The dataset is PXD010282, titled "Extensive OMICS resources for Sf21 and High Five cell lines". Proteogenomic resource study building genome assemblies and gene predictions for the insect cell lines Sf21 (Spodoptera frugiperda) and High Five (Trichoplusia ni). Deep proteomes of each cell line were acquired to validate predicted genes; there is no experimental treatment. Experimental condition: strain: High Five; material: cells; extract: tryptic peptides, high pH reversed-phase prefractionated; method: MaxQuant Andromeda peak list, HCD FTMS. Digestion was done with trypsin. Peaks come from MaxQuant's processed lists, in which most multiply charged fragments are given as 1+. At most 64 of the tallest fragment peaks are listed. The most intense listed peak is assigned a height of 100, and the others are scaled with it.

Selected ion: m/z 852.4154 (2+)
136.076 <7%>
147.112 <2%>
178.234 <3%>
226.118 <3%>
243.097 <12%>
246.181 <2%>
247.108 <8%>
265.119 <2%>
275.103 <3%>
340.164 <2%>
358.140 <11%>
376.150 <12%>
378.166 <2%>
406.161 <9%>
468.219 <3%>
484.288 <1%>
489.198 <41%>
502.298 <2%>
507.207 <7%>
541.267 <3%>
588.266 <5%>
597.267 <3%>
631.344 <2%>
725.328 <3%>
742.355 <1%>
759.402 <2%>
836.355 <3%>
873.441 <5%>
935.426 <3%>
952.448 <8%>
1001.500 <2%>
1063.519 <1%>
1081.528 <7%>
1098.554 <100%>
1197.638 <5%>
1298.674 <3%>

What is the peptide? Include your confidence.
(ac)-AEYTVPQNQEQQVK
Match probability: 99%

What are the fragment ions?
136.076 immonium Y, 147.112 y(1), 226.118 internal-PQ, 243.097 b(2), 246.181 y(2), 247.108 internal-YT-H2O, 265.119 internal-YT, 340.164 internal-PQN, 378.166 a(3), 406.161 b(3), 468.219 internal-PQNQ, 484.288 y(4)-H2O, 489.198 b(4)-H2O, 502.298 y(4), 507.207 b(4), 541.267 y(9)-NH3 2+, 588.266 b(5)-H2O, 631.344 y(5), 759.402 y(6), 873.441 y(7), 1001.500 y(8), 1081.528 y(9)-NH3, 1098.554 y(9), 1197.638 y(10), 1298.674 y(11)

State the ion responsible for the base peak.
The peak at m/z 1098.554 is the ion y(9), which here means the last 9 residues (PQNQEQQVK), charge 1+.

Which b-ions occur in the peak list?
b2, b3 and b4.